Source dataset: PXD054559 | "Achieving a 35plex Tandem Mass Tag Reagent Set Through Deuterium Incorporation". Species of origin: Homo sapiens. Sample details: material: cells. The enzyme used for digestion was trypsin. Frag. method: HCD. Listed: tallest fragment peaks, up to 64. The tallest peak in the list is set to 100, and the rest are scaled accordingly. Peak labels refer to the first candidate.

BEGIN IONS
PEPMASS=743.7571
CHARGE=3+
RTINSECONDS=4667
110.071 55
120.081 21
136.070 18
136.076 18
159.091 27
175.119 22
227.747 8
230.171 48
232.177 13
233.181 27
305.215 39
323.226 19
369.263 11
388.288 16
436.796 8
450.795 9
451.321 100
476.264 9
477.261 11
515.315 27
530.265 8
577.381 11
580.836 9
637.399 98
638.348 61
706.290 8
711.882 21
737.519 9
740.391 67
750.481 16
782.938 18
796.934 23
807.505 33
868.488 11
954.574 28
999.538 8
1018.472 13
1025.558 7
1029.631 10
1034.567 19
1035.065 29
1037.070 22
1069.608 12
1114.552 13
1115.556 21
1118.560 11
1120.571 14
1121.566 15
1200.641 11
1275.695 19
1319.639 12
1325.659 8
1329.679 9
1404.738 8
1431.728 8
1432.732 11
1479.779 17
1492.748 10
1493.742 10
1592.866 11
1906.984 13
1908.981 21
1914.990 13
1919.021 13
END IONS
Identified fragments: 451.32 [y1 +K(+304.21)], 637.40 [y2 +W], 750.48 [y3 +I], 807.51 [y4 +G], 954.57 [y5 +F], 1069.61 [y6 +D], 1200.64 [y7 +M], 1329.68 [y8 +E], 1492.75 [y9 +Y], 737.52 [b1 +(+304.21)-K(+304.21)], 369.26 [b1^2], 450.80 [b2^2 +Y], 1029.63 [b3 +E], 515.32 [b3^2], 580.84 [b4^2 +M], 1275.70 [b5 +D], 638.35 [b5^2], 711.88 [b6^2 +F], 1479.78 [b7 +G], 740.39 [b7^2], 1592.87 [b8 +I], 796.93 [b8^2], 1404.74 [b6-H2O], 120.08 [imm F], 136.08 [imm Y], 159.09 [imm W], 305.22 [cleaved tag], 1493.74 [y9 M+1]
Proposed peptide: (+304.21)-K(+304.21)YEMDFGIWK(+304.21)
Certainty: 99%
Next best: none
Modified residues: a TMTpro tag on the N-terminus, a TMTpro tag on K1 and a TMTpro tag on K10; Formula: C87[13C]21H164N16[15N]6O25S; Monoisotopic mass: 2228.2485 Da; Share of listed intensity explained: 56%; Bond coverage: 9 of 9; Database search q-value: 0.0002; Protein: Nuclear pore complex protein Nup107 (NUP107, P57740); Location: 794-803; Taxon: Homo sapiens; Measured neutral mass: 2228.249 Da